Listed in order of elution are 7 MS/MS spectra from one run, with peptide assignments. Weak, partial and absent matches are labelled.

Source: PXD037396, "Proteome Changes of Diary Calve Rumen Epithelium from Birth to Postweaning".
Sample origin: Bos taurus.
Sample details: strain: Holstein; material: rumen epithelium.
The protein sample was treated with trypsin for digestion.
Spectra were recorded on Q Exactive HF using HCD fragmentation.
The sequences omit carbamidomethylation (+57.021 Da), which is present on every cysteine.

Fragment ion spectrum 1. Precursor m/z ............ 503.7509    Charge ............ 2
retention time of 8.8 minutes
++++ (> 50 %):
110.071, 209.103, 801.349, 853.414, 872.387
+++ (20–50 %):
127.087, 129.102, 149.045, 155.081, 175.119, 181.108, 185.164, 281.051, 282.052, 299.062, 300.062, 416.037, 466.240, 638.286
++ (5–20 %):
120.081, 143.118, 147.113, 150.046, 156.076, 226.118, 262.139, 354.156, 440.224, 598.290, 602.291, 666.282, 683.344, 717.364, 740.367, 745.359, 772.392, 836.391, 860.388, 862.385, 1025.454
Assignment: RPADTGFDK, 90%
Explained intensity: 13%; Bonds covered: 4 of 8
Peak annotations: 147.113: y1 | 262.139: y2 | 440.224: b4 | 598.290: b6 | 745.359: b7 | 860.388: b8 | 129.102: y1-H2O | 717.364: a7 | 120.081: imm F

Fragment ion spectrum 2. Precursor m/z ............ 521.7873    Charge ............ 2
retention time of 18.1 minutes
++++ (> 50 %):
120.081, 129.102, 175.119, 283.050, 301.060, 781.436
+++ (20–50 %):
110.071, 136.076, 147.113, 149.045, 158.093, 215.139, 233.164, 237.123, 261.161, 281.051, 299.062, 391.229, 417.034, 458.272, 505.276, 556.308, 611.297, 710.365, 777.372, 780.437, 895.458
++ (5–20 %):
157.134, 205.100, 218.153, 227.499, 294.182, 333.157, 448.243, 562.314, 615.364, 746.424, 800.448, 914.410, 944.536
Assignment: ELNAQIAAGR, 65%
Peak annotations: 175.119: y1 | 615.364: y6 | 800.448: y8 | 158.093: y1-NH3 | 215.139: a2

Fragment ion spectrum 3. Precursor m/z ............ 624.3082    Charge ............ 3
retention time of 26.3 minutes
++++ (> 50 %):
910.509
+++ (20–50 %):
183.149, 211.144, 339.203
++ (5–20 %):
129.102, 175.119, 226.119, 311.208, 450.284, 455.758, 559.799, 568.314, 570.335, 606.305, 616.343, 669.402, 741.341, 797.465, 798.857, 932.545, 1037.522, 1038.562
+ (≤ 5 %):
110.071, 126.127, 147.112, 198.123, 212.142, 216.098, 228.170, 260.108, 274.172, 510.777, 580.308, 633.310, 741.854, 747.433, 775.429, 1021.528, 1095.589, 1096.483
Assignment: RPPVPPMPETYSQSER, 90%
Explained intensity: 9%; Bonds covered: 5 of 15; Taxon: Bos taurus
Peak annotations: 175.119: y1 | 1096.483: y9 | 450.284: b4 | 274.172: b5(2+) | 775.429: b7 | 633.310: b11(2+) | 747.433: a7

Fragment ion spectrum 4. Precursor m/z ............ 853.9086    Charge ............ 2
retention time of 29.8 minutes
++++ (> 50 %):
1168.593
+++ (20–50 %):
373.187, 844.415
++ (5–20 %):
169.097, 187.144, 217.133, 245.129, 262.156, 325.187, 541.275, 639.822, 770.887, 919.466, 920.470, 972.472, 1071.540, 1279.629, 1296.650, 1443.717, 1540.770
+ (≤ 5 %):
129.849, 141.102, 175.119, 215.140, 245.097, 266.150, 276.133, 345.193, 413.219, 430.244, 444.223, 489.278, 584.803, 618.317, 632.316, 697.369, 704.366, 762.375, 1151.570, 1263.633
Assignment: TIDDPM[+15.9949]VSQGLQCVK, 60%
Peak annotations: 704.366: y6 | 919.466: y8 | 215.140: b2 | 187.144: a2 | 920.470: y8 iso1

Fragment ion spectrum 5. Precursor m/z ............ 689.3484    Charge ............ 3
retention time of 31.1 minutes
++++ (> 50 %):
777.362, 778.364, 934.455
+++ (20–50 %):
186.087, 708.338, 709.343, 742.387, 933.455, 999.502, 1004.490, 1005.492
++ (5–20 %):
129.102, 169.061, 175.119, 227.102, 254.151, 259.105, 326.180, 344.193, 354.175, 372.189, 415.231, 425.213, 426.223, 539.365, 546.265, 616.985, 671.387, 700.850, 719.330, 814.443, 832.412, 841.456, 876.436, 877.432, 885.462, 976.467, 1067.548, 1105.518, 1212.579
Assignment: RVVIACEGNPEVPVHFDK, 90%
Explained intensity: 15%; Bonds covered: 6 of 17; Taxon: Bos taurus
Peak annotations: 546.265: y4 | 742.387: y6 | 841.456: y7 | 1067.548: y9 | 539.365: b5 | 885.462: b8 | 999.502: b9 | 129.102: y1-H2O

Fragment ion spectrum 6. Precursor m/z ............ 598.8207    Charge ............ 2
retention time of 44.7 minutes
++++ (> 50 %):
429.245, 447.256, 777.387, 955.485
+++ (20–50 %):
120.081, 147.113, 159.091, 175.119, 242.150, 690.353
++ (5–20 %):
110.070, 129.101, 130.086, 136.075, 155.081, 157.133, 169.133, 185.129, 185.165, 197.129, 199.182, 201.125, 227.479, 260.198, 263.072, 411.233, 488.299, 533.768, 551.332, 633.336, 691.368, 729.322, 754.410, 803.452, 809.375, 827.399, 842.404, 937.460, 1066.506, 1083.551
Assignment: LAGLWGSDHLK, 99%
Explained intensity: 35%; Bonds covered: 6 of 10; Taxon: Bos taurus
Peak annotations: 147.113: y1 | 260.198: y2 | 842.404: y7 | 955.485: y8 | 1083.551: y10 | 185.129: b2 | 242.150: b3 | 937.460: b9 | 129.101: y1-H2O | 130.086: y1-NH3 | 533.768: y10-NH3(2+) | 157.133: a2 | 110.070: imm H | 159.091: imm W

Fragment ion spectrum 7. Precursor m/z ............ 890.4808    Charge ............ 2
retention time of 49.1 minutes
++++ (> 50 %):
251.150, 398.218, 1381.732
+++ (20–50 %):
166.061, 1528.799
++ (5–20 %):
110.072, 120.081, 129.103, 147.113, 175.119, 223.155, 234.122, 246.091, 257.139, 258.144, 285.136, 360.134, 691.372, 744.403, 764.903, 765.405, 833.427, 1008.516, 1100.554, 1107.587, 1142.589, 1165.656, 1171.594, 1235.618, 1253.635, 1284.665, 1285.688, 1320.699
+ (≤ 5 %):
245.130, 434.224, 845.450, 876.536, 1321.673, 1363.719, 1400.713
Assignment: MLLDQDTSPLPSPLPR, 60%; alternatively LMHQAALLGQALRDSR, 10%
More than one peptide fits the precursor and some of the fragments.
Peak annotations, assuming the first: 175.119: y1 | 876.536: y8 | 245.130: b2